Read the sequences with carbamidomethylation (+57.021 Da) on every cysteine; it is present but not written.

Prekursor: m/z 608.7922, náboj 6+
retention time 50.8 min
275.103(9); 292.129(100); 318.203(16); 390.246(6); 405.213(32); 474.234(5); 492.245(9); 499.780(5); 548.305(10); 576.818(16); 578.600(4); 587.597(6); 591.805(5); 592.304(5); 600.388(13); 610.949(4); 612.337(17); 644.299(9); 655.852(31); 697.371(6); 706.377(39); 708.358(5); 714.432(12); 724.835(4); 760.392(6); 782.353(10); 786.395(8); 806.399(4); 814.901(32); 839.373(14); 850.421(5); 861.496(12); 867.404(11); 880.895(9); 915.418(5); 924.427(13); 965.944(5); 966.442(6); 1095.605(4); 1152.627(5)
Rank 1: GLTEGLHGFHVHEFGDNTAGCTSAGPHFNPLSRK
Posterior probability: 90%
Alternative assignments: n/a
Monoisotopic mass: 3646.7124 Da
Precursor mass error: -0.8 ppm
Bonds covered: 15 of 33
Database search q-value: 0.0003
Measured neutral mass: 3646.710 Da
Stretches of unproven order: G1-D16, P30-L31, S32-K34
Ions assigned: y3 (390.25); y8²⁺ (499.78); y9²⁺ (548.31); y10²⁺ (576.82); b16³⁺ (578.60); y5 (600.39); y11²⁺ (612.34); y12²⁺ (655.85); y13-H2O²⁺ (697.37); y13²⁺ (706.38); y6 (714.43); y14²⁺ (786.40); y15²⁺ (814.90); y16²⁺ (850.42); y7 (861.50); b16²⁺ (867.40); b17-H2O²⁺ (915.42); b17²⁺ (924.43); b18-H2O²⁺ (965.94); b18-NH3²⁺ (966.44); y9 (1095.61); y10 (1152.63)

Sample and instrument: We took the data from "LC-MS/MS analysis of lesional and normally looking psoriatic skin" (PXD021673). The sample analysed here came from Homo sapiens. The sample: material: healthy skin; clinical group: healthy volunteer. Protease: trypsin. Recorded with HCD fragmentation (instrument: Q Exactive).